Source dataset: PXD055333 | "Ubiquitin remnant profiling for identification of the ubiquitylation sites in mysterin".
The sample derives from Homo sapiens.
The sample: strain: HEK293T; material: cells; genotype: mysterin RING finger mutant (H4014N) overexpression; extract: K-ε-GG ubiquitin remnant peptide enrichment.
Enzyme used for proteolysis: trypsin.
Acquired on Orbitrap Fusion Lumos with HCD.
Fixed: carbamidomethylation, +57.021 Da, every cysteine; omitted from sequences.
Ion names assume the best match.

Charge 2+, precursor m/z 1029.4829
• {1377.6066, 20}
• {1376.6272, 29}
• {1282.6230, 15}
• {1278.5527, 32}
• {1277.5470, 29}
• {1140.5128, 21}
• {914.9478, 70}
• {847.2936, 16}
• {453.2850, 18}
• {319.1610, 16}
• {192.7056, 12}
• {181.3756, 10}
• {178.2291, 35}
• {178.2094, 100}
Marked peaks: 319.1610: y3 +GDK, 1277.5470: y11, 1376.6272: y12 +V, 914.9478: y15++ +PK[GG]I, 453.2850: PK[GG]I internal, 1278.5527: y11 M+1
Potential peptides: {"DNPK[GG]IVHAFDMEDLGDK": "high"}
Modifications: a diglycine remnant of ubiquitin on K4 | Formula: C88H136N24O31S | Theoretical neutral mass: 2056.9524 Da | Explained intensity: 46% | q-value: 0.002 | Source protein: CDGSH iron-sulfur domain-containing protein 1 (CISD1, Q9NZ45) | Position in protein: 52-68 | Observed mass: 2056.951 Da